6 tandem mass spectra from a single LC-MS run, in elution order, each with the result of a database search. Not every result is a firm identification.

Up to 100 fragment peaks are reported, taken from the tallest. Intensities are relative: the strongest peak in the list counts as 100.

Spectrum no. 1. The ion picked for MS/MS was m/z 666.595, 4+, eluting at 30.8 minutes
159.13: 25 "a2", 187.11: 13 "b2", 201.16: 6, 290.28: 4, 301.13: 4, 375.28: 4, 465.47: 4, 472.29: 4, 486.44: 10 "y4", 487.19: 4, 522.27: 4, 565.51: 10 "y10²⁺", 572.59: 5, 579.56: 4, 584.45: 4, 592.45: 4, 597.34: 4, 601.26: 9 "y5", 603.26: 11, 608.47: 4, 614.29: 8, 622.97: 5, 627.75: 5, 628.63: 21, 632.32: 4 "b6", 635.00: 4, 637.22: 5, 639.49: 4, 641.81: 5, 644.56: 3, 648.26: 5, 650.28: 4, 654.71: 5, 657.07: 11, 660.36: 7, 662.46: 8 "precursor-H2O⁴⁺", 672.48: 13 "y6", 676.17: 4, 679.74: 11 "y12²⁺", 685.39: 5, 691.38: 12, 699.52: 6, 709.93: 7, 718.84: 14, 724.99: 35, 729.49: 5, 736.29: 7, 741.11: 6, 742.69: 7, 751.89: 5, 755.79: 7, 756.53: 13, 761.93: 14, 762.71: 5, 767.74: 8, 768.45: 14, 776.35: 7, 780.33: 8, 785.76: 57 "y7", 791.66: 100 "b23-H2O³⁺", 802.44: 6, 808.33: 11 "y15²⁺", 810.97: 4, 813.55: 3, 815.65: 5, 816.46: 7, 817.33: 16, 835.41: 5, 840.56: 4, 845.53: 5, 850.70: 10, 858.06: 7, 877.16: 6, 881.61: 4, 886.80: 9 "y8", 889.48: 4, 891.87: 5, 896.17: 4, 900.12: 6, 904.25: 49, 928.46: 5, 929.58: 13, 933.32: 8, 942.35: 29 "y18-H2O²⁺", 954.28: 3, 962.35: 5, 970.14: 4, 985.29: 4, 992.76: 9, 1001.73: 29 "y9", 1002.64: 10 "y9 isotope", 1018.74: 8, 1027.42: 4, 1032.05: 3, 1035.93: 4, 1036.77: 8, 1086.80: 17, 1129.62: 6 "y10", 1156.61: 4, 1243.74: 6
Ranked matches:
1. SVAE(+57.02)TSMTGKGAELDKDTLADLVVR (confidence 55%)
2. SVAETSM(+57.02)TGKGAELDKDTLADLVVR (confidence 5%)
3. (+57.02)-SVAETSMTGKGAELDKDTLADLVVR (confidence 5%)
4. another sequence or form (confidence 35%)
Localization is not certain.

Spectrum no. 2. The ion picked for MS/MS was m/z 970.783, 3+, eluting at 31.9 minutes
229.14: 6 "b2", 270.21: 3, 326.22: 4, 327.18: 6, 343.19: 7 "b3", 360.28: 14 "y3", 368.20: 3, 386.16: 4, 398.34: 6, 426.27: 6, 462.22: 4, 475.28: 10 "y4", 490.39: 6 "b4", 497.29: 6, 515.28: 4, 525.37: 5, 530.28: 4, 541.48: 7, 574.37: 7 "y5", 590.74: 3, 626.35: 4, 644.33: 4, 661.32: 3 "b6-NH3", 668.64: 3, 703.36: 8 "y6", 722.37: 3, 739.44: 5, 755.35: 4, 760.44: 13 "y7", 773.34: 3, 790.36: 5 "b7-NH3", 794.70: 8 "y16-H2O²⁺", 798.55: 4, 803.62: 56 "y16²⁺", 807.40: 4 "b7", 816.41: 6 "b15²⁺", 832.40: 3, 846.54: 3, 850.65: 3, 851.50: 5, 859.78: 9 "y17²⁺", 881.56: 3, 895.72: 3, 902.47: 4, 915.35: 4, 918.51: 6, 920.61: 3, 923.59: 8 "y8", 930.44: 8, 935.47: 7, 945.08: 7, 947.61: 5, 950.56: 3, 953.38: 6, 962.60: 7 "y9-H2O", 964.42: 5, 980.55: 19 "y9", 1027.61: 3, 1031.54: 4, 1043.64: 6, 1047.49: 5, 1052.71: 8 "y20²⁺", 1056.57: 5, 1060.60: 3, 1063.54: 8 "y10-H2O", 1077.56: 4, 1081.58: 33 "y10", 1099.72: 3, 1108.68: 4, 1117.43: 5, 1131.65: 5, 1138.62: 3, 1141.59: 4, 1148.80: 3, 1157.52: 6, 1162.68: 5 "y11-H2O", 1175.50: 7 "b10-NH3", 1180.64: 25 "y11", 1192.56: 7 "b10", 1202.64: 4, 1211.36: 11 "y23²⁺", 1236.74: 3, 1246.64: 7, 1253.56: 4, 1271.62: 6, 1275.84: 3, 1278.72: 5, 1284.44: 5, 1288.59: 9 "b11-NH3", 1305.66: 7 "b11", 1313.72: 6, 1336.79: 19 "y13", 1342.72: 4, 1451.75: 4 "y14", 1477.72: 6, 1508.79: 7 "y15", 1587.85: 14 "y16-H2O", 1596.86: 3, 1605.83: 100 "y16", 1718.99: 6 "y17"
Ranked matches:
1. NNNFGMEEQQIPGDGVVTGYGEVN(+0.98)GRK (confidence 99%)
Modified residues: deamidation on N24 | Residues whose order the peaks leave open: G5-E7, E8-Q10, G25-K27

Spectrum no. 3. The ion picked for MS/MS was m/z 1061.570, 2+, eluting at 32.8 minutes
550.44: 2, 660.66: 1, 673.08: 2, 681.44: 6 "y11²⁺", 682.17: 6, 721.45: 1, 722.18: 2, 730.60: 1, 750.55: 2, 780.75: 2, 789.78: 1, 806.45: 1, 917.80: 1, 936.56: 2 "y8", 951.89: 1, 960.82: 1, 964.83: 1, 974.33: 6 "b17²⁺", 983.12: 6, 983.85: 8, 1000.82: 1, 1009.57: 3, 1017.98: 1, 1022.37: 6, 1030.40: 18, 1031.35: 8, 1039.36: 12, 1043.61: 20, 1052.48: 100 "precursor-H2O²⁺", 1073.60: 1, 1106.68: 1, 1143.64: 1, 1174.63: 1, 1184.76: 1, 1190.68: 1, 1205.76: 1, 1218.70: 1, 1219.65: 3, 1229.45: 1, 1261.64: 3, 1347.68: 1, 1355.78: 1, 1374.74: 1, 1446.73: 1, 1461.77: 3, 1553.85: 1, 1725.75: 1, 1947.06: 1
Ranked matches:
1. TISIETDRLRGEAEYVLR via the M+1 peak (confidence 99%)
Modified residues: none | Residues whose order the peaks leave open: T1-D7, R8-R10, G11-L17

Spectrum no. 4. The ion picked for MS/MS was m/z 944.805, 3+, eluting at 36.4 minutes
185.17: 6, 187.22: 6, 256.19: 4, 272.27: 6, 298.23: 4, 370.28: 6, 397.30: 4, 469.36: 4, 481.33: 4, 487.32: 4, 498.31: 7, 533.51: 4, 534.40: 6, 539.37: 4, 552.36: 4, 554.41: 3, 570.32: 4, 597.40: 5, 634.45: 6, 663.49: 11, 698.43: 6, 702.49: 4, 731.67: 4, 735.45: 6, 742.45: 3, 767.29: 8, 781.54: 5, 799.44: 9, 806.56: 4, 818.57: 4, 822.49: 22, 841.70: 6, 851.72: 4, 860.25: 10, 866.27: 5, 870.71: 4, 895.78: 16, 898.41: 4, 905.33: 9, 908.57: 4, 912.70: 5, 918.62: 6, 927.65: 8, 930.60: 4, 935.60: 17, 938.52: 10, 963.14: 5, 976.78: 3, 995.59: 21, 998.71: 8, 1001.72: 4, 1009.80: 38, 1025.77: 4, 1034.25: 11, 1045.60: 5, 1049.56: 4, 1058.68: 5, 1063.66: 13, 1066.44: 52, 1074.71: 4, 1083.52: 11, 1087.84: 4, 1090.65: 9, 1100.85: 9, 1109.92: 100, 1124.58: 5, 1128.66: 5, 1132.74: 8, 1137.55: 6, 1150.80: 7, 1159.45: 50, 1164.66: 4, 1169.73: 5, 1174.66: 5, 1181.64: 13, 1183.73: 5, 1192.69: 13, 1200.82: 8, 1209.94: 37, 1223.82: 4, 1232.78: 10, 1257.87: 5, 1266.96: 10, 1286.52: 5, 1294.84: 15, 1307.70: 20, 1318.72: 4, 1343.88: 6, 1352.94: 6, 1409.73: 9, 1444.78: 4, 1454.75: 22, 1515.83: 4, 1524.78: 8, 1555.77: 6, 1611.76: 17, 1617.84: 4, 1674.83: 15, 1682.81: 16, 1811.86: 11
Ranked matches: no confident match

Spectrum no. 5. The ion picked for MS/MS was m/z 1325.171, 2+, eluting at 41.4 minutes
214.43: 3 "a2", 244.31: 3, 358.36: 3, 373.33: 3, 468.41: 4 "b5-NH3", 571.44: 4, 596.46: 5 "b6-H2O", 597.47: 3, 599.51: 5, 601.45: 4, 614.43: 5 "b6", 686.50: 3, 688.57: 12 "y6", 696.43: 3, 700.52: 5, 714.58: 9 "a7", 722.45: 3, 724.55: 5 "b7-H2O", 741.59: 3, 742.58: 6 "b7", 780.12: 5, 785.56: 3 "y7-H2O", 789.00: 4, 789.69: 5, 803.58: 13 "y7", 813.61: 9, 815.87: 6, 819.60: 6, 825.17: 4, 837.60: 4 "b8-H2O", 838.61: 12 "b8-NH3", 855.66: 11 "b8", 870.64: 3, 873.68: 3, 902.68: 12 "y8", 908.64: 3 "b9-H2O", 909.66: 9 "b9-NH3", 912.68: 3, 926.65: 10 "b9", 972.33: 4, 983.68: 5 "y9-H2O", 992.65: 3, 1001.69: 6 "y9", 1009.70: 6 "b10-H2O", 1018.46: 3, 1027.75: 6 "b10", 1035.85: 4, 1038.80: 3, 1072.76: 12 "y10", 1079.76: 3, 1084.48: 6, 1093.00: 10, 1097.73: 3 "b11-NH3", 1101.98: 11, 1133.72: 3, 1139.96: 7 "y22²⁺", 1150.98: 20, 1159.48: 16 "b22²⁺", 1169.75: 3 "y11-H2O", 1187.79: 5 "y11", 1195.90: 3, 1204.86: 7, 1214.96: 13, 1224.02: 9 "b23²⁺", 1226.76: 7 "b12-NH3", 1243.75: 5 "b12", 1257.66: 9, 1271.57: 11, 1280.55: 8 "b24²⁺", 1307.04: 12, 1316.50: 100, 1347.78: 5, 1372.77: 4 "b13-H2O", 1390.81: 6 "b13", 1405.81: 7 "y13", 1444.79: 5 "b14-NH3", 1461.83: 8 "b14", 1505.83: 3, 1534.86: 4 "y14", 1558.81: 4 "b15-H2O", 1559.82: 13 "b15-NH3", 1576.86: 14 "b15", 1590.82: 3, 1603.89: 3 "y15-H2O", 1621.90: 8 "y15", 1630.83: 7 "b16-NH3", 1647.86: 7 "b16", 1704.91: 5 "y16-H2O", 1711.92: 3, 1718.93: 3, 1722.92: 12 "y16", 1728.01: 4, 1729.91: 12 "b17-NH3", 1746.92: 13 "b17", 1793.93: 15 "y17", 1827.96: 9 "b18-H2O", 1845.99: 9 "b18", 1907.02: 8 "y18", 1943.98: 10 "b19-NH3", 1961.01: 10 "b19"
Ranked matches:
1. QIEGGEKLATSEFADAVVDKIDELA via the M+1 peak (confidence 99%)
Modified residues: none | Residues whose order the peaks leave open: Q1-E3, G4-E6, K20-D22

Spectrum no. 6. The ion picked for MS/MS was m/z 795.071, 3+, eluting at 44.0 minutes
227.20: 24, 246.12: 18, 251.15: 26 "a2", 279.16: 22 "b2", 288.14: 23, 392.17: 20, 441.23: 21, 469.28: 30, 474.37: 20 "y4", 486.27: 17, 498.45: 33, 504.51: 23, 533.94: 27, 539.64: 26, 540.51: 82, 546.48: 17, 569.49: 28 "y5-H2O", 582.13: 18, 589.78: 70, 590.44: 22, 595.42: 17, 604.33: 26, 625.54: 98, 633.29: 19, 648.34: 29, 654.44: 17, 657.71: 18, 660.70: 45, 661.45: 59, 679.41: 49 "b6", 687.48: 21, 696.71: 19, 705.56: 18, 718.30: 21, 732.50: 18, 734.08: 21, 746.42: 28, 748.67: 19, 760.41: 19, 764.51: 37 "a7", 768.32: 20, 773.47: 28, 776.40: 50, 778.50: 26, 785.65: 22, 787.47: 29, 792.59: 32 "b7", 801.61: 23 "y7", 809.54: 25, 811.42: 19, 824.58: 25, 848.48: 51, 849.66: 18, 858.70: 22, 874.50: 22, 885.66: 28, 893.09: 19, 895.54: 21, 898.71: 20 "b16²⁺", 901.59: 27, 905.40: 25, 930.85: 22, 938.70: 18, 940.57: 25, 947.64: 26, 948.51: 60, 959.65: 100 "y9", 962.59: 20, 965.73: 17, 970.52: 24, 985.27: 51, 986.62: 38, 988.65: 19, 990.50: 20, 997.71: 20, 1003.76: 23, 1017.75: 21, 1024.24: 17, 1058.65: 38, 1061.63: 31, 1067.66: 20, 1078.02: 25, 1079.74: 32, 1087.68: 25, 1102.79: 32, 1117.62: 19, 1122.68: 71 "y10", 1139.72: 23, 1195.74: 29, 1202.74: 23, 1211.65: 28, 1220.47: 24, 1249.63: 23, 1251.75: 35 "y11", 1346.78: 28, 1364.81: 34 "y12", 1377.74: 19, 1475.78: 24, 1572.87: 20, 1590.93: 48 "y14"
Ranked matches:
1. DYLSEAIPELEYGTDVIIDVK via the M+1 peak (confidence 99%)
Modified residues: none | Residues whose order the peaks leave open: D1-Y2, L3-A6, P8-E9, G13-T14, D15-V16, I18-K21

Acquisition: The study cultivates the Antarctic nanohaloarchaeon Candidatus Nanohaloarchaeum antarcticus and shows it depends on the haloarchaeal host Halorubrum lacusprofundi. Proteomics of an enrichment co-culture rich in the nanohaloarchaeon assessed its metabolic pathways and the very large SPEARE protein. Protein from one culture was separated by gel electrophoresis into molecular-weight slices, and each slice was analysed. Sample conditions: run type: fraction series; organism: Candidatus Nanohaloarchaeum antarcticus with Halorubrum lacusprofundi (enrichment co-culture); material: cells (whole cell protein extract); extract: SDS-PAGE gel slice, in-gel trypsin digest; fraction: gel slice 52-95 kDa. Enzymatic digestion was performed using trypsin. For these measurements the instrument was Orbitrap Fusion Lumos. Fragment tolerance: 0.5 m/z.